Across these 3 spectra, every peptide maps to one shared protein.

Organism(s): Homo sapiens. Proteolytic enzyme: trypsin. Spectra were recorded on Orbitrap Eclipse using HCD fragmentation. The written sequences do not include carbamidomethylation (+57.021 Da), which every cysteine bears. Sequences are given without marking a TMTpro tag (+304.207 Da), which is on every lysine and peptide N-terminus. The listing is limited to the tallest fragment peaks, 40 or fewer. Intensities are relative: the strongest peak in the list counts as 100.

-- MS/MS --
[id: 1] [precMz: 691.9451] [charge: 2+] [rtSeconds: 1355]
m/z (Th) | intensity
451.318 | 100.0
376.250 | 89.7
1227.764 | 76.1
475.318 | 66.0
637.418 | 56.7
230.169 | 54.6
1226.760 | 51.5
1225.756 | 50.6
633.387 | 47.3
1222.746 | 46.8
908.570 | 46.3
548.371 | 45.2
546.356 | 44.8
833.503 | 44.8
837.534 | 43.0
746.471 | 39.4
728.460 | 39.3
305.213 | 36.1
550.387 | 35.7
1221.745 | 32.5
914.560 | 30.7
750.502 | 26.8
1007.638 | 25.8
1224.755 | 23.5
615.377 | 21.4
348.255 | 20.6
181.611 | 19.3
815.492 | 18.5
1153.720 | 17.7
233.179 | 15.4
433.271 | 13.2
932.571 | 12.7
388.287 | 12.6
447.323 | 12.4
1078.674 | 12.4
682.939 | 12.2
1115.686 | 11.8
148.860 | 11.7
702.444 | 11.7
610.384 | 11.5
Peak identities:
305.213  tag ion
348.255  a1
376.250  b1
447.323  a2
451.318  y1
475.318  b2
546.356  b3
550.387  y2
615.377  b4-H2O
633.387  b4
637.418  y3
682.939  p-H2O^2
728.460  b5-H2O
746.471  b5
750.502  y4
815.492  b6-H2O
833.503  b6
837.534  y5
908.570  y6
914.560  b7-H2O
932.571  b7
1007.638  y7
Suggested sequence: AVASLSVK
P(correct): 99%

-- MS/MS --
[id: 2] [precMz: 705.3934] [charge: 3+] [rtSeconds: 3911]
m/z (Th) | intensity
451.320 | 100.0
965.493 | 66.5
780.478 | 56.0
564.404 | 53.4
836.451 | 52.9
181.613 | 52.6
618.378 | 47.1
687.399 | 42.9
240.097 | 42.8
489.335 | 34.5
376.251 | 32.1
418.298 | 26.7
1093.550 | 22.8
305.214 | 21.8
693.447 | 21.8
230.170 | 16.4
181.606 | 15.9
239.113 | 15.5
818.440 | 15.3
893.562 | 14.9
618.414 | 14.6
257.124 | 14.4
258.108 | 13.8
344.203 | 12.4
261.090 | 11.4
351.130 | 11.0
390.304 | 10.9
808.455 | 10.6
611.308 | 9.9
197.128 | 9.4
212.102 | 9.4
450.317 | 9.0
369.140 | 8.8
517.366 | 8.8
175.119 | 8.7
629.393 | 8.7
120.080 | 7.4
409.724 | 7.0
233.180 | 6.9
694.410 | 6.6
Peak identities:
240.097  internal-EQ-H2O
257.124  internal-QQ
258.108  internal-EQ
261.090  internal-ME
305.214  tag ion
376.251  b1
451.320  y1
489.335  b2
564.404  y2
618.378  b3
687.399  b4-H2O
693.447  y3
780.478  y4
808.455  a5
818.440  b5-H2O
836.451  b5
893.562  y5
965.493  b6
1093.550  b7
Suggested sequence: AIESMEQQLSELK
P(correct): 99%

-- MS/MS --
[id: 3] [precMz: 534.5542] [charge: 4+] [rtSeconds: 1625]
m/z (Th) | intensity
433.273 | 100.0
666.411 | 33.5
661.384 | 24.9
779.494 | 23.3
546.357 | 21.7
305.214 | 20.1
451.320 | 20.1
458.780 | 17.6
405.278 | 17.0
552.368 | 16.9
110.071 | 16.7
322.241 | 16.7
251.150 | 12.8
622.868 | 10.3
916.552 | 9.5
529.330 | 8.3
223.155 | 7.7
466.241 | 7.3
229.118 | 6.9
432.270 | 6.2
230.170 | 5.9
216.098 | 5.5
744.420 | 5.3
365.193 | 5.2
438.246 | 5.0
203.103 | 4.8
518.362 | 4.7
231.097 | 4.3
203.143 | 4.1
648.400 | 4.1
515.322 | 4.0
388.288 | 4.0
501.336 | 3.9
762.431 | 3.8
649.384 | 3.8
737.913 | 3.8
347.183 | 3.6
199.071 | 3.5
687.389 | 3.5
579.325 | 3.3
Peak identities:
110.071  imm(H)
203.103  internal-TE-CO
216.098  internal-TN
223.155  internal-LH-CO
229.118  internal-LD
231.097  internal-TE
251.150  internal-LH
305.214  tag ion
365.193  internal-NLH
405.278  a1
433.273  b1
451.320  y1
458.780  y5^2
466.241  internal-TNLH
515.322  y6^2
518.362  a2
529.330  b2-NH3
546.357  b2
552.368  y2
622.868  y8^2
648.400  y3-H2O
649.384  y3-NH3
661.384  b3
666.411  y3
687.389  y9^2
737.913  y10^2
744.420  b4-H2O
762.431  b4
779.494  y4
916.552  y5
Suggested sequence: QLDTETNLHLNTK
P(correct): 99%

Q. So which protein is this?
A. Nucleoprotein TPR (TPR, P12270).